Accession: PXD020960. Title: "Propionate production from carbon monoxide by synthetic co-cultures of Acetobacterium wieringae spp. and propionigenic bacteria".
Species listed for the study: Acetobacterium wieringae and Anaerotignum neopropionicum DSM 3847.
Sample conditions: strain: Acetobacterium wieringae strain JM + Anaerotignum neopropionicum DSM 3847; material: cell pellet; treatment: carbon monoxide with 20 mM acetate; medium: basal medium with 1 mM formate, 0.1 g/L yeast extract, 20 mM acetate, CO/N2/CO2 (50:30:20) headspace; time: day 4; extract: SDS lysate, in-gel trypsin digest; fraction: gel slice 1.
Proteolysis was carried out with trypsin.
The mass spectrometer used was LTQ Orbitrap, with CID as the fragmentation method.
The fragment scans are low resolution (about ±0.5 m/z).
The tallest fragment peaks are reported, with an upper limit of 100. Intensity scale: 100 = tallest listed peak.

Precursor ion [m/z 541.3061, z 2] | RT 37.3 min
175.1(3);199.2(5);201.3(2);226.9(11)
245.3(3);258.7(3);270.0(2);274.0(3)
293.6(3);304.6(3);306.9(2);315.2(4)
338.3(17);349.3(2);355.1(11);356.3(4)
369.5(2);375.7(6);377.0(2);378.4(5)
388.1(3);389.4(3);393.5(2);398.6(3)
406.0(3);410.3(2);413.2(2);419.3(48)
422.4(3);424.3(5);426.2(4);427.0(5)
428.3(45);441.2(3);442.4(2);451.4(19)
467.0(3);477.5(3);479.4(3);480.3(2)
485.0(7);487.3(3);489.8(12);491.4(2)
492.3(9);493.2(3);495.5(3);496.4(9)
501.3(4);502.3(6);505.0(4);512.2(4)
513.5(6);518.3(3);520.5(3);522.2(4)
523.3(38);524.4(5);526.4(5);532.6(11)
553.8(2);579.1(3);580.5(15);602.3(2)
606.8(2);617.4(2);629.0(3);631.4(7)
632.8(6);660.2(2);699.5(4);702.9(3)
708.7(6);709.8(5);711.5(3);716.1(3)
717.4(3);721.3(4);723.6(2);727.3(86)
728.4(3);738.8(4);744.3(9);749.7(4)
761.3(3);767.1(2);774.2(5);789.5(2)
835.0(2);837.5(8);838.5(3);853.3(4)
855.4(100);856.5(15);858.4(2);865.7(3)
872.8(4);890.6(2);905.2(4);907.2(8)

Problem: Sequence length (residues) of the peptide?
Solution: Length: 8 residues.

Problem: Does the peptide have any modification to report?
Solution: Modifications to report: none.

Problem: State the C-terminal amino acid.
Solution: The residue is arginine (R).

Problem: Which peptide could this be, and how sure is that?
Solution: LLQFELYR (confidence 0.99)

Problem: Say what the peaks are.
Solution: {"y1": 175.1, "y3": 451.4, "y4": 580.5, "y5": 727.3, "y6": 855.4, "y6^2": 428.3, "b2": 226.9, "b3": 355.1, "b4": 502.3, "b5": 631.4, "b6": 744.3, "y6-H2O": 837.5, "y6-H2O^2": 419.3, "a2": 199.2, "y2 or b3-NH3": 338.3, "precursor-H2O^2": 532.6, "y5 13C": 728.4, "y6 13C": 856.5}